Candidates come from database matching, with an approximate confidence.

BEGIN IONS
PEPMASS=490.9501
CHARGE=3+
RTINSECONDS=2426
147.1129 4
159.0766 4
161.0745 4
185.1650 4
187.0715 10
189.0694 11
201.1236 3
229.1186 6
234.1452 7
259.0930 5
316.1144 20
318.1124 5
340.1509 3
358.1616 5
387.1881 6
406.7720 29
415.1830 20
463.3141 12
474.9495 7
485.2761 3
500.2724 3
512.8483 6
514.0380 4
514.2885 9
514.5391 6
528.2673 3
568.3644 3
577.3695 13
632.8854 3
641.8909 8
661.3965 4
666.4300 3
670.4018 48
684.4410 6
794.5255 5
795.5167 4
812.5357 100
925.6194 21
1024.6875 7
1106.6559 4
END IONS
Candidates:
* MGEEVIPLRVLSK 0.99
Modified residues: none
Share of listed intensity explained: 88%
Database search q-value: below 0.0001
Marked peaks: y1 = 147.1129; y2 = 234.1452; y7 = 812.5357; y7++ = 406.7720; y8 = 925.6194; y8++ = 463.3141; y9 = 1024.6875; y9++ = 512.8483; y10++ = 577.3695; y11++ = 641.8909; y12++ = 670.4018; b2 = 189.0694; b3 = 318.1124; y7-H2O = 794.5255; y7-NH3 = 795.5167; y10-H2O++ = 568.3644; y11-H2O++ = 632.8854; y12-H2O++ = 661.3965; a2 = 161.0745; p-NH3+++ = 485.2761; internal GE-CO = 159.0766; internal GE = 187.0715; internal LS = 201.1236; internal EV = 229.1186; internal EE = 259.0930; internal GEE = 316.1144; internal EEV-H2O = 340.1509; internal EEV = 358.1616; internal GEEV = 415.1830; internal PLRVLS = 666.4300

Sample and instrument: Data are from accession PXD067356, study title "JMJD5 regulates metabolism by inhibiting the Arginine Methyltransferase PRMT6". Species listed for the study: Homo sapiens and Mus musculus. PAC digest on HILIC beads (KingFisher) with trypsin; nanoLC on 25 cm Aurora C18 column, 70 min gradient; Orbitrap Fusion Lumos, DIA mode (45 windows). Sample details: genotype: JMJD5 catalytically dead mutant. Proteins were cut into peptides with trypsin. Instrument: Orbitrap Fusion Lumos (fragmentation by HCD).